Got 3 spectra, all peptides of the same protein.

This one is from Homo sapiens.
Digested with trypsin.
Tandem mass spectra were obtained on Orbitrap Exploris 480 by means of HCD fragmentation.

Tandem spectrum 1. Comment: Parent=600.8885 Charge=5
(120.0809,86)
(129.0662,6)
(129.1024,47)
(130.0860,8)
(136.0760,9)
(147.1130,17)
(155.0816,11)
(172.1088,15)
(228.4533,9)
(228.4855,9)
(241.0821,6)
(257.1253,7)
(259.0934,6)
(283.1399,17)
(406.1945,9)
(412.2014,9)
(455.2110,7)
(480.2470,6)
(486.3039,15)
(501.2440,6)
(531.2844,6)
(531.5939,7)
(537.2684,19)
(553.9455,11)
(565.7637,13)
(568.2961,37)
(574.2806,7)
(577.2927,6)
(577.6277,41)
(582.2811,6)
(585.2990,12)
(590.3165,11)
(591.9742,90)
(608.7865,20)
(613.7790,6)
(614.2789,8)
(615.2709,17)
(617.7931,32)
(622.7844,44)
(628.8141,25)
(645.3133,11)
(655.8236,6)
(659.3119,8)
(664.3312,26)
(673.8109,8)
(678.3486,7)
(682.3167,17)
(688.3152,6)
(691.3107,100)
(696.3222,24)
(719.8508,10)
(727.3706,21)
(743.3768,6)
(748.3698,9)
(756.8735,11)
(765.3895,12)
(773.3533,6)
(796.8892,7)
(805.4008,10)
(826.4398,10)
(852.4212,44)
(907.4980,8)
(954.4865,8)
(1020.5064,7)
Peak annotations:
120.0809 F immonium
129.1024 y1-H2O
622.7844 b10^2+
664.3312 y12^2+
628.8141 y11^2+
696.3222 b11^2+
727.3706 y6
537.2684 y15^3+
283.1399 internal PGQ
147.1130 y1
565.7637 b9^2+
585.2990 y10^2+
756.8735 y14^2+
590.3165 y5
805.4008 y15^2+
826.4398 y7
719.8508 y13-NH3^2+
748.3698 y14-NH3^2+
130.0860 y1-NH3
614.2789 b10-NH3^2+
954.4865 y8
257.1253 internal GQA
796.8892 y15-NH3^2+
501.2440 b8^2+
655.8236 y12-NH3^2+
613.7790 b10-H2O^2+
773.3533 b13^2+
582.2811 b15^3+
Top hit: VKKEEEEEENFPGQASSQQVHSENIK
Assignment confidence: 99%

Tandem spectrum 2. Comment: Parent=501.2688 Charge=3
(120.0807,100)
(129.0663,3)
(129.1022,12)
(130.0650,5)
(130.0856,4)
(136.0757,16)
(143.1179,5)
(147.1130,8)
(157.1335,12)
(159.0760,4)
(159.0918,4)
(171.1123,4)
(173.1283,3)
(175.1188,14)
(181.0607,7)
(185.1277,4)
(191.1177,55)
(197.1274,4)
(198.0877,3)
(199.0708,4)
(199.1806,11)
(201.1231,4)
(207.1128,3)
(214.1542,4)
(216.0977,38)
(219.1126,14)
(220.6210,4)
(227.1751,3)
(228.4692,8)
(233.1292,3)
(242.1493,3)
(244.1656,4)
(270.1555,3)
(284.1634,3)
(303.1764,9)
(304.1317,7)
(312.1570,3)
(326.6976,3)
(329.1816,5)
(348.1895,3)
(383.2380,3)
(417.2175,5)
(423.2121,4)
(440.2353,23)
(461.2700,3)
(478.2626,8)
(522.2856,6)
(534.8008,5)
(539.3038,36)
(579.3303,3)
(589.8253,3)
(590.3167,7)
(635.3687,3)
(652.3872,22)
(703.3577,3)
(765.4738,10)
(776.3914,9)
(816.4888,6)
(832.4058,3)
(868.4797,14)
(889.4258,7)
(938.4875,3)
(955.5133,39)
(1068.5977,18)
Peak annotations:
120.0807 F immonium
191.1177 a2
955.5133 y8
216.0977 internal SQ
539.3038 y4
440.2353 y3
652.3872 y5
1068.5977 y9
219.1126 b2
868.4797 y7
175.1188 y1
199.1806 internal LI-CO
765.4738 y6
303.1764 y2
478.2626 y8^2+
304.1317 internal LSC
590.3167 y10-NH3^2+
534.8008 y9^2+
417.2175 internal LSCL
329.1816 internal SQL
423.2121 y3-NH3
220.6210 y3^2+
201.1231 internal LS
214.1542 internal QL-CO
242.1493 internal QL
198.0877 internal SQ-H2O
270.1555 y4^2+
173.1283 internal LS-CO
227.1751 internal LI
589.8253 y10-H2O^2+
383.2380 y6^2+
326.6976 y5^2+
938.4875 y8-NH3
832.4058 b8-H2O
Top hit: AFSQLSCLIVHQR
Assignment confidence: 99%

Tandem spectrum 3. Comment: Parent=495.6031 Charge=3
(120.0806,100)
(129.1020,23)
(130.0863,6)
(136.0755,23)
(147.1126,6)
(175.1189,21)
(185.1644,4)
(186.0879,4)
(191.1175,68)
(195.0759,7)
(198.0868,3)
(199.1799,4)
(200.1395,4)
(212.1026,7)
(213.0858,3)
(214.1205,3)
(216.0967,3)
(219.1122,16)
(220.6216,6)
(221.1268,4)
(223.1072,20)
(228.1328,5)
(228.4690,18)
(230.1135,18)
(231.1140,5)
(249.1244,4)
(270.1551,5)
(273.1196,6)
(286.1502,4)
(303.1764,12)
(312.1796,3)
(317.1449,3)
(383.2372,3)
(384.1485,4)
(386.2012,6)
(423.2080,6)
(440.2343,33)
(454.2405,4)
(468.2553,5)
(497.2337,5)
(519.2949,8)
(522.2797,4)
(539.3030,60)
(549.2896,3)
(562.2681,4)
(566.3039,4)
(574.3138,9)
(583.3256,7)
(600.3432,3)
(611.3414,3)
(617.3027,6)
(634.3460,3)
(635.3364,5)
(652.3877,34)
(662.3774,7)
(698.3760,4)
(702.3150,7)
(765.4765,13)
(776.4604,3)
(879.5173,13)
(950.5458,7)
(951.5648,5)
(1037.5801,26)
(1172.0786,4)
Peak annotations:
120.0806 F immonium
191.1175 a2
539.3030 y4
652.3877 y5
440.2343 y3
1037.5801 y9
175.1189 y1
230.1135 internal TQ
219.1122 b2
765.4765 y6
879.5173 y7
303.1764 y2
574.3138 y10-H2O^2+
519.2949 y9^2+
702.3150 b7-H2O
950.5458 y8
583.3256 y10^2+
212.1026 internal TQ-H2O
273.1196 internal SAN
386.2012 internal SANL
423.2080 y3-NH3
220.6216 y3^2+
270.1551 y4^2+
228.1328 internal NL
231.1140 internal FT-H2O
221.1268 internal FT-CO
698.3760 y12-H2O^2+
522.2797 y4-NH3
286.1502 y2-NH3
200.1395 internal NL-CO
186.0879 internal AN
249.1244 internal FT
383.2372 y6^2+
317.1449 internal TQS
198.0868 internal QS-H2O
216.0967 internal QS
Top hit: AFTQSANLIVHQR
Assignment confidence: 99%

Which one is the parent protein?
Zinc finger protein 35 (ZNF35, P13682).

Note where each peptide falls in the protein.
VKKEEEEEENFPGQASSQQVHSENIK (19-44), AFTQSANLIVHQR (370-382), AFSQLSCLIVHQR (426-438).

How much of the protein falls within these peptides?
The protein has 527 residues and they cover 52 of them (10%).